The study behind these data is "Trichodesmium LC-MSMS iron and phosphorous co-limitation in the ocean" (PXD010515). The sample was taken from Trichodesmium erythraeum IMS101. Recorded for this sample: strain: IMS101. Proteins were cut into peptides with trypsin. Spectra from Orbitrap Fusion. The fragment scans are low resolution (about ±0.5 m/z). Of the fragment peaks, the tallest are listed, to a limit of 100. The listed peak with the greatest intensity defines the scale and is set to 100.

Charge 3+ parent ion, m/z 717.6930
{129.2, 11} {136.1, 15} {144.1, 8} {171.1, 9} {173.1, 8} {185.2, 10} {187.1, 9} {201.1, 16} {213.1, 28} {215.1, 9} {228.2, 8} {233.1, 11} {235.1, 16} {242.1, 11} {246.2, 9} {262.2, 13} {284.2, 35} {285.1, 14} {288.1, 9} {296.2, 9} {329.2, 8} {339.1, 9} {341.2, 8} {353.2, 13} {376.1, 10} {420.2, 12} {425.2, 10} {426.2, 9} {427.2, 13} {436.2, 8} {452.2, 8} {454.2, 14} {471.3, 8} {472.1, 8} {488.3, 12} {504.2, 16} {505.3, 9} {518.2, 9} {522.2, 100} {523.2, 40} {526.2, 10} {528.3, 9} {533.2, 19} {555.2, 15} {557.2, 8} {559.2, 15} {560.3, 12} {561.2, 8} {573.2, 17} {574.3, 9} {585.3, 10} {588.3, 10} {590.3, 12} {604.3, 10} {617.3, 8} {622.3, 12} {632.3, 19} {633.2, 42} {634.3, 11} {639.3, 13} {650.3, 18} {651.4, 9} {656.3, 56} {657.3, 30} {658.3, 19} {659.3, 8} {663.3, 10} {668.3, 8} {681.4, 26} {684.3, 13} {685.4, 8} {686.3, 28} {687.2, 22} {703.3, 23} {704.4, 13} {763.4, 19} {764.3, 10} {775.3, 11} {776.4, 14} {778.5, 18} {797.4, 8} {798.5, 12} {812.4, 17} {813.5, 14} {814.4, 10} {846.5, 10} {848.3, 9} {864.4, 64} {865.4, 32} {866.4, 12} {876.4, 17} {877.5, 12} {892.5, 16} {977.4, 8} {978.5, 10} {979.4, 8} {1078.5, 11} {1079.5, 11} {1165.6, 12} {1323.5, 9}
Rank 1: SM[Oxidation]ANIGIPDASTITIQPYDK, probability 0.99
Modifications: oxidation on M2
Precursor mass error: +0.3 ppm
Backbone bonds with an ion: 14 of 19
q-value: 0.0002
Protein: Ribosome-recycling factor (frr, Q10Y49)
Residues: 50-69
Organism: Trichodesmium erythraeum
Measured neutral mass: 2150.057 Da
Fragment assignments:
136.1	imm(Y)
213.1	y3++
235.1	b2
262.2	y2
420.2	b4
425.2	y3
522.2	y4
523.2	y4 M+1
533.2	b5
573.2	b6-NH3
590.3	b6
632.3	y5-H2O
633.2	y5-NH3
634.3	y5-NH3 M+1
650.3	y5
651.4	y5 M+1
703.3	b7
704.4	b7 M+1
763.4	y6
764.3	y6 M+1
846.5	y7-H2O
864.4	y7
865.4	y7 M+1
977.4	y8
1078.5	y9
1165.6	y10